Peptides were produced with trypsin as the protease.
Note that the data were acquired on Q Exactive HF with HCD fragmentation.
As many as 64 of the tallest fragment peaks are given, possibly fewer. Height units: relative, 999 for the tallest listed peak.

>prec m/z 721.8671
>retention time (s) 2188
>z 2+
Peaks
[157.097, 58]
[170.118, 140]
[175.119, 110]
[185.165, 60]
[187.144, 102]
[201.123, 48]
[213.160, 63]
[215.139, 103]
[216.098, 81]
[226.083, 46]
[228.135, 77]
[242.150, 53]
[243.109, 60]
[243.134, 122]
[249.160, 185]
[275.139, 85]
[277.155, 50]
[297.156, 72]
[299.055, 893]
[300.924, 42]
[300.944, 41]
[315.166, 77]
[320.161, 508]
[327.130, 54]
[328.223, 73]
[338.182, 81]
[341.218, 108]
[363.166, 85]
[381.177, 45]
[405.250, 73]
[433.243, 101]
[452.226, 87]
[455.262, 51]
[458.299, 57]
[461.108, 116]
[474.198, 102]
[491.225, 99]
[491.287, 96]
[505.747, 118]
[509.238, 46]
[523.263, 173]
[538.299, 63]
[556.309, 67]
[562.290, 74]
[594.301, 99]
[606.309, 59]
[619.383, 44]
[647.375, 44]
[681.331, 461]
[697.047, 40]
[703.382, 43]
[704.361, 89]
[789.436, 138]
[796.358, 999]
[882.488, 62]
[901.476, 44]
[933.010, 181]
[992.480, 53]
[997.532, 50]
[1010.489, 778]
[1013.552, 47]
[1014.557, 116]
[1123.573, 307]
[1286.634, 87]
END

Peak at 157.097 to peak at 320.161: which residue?
A gap of 163.064 fits tyrosine (Y), residue mass 163.063.

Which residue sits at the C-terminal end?
R, arginine.

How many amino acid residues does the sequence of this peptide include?
Its length is 12 residues.

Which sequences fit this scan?
GVYLK(+86.04)DSAANYR
How sure: 90%

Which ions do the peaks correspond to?
b2 at 157.10 | y1 at 175.12 | YL-CO internal at 249.16 | YL internal at 277.16 | b3 at 320.16 | LK(+86.04) internal at 328.22 | y2 at 338.18 | a4 at 405.25 | b4 at 433.24 | y3 at 452.23 | YLK(+86.04) internal at 491.29 | y8(2+) at 505.75 | y4 at 523.26 | y9(2+) at 562.29 | y5 at 594.30 | YLK(+86.04)D internal at 606.31 | a5 at 619.38 | b5 at 647.38 | y6 at 681.33 | y7 at 796.36 | y8-H2O at 992.48 | y8 at 1010.49 | y9 at 1123.57 | y10 at 1286.63

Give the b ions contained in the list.
b2, b3, b4 and b5.

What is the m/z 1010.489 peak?
The ion at m/z 1010.489 is y8, corresponding to the last 8 residues (KDSAANYR), charge 1+.

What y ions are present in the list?
y1, y2, y3, y4, y5, y6, y7, y8, y9 and y10.